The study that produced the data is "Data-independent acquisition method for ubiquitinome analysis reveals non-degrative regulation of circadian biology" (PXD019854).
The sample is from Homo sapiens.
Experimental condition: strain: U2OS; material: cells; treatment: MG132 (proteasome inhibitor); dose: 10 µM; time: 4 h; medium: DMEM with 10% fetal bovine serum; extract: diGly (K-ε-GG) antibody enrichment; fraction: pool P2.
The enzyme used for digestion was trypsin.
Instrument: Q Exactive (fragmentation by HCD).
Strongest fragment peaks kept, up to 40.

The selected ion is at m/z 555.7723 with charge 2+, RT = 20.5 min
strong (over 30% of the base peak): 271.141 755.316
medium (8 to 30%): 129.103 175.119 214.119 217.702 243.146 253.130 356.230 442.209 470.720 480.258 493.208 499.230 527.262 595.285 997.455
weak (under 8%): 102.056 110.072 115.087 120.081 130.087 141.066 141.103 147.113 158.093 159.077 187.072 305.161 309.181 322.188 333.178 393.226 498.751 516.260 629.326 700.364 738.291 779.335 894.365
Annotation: 120.081: Imm-F | 141.066: internal SA-H2O | 158.093: y1-NH3 | 159.077: internal SA | 175.119: y1 | 305.161: y2-NH3 | 322.188: y2 | 356.230: b2 | 393.226: y3 | 480.258: y4 | 499.230: y7++ | 516.260: b3 | 595.285: y5 | 738.291: y6-NH3 | 755.316: y6 | 997.455: y7
Likeliest peptide: LK[+114.0429]C[+57.0215]DSAFR
Estimated confidence: 99%
PTMs: a diglycine remnant of ubiquitin on K2 and carbamidomethylation on C3 | Molecular formula: C46H75N15O15S | Monoisotopic mass: 1109.5288 Da | Mass error: +1.1 ppm | Intensity explained: 52% | Bonds covered: 7 of 7 | Taxon: Homo sapiens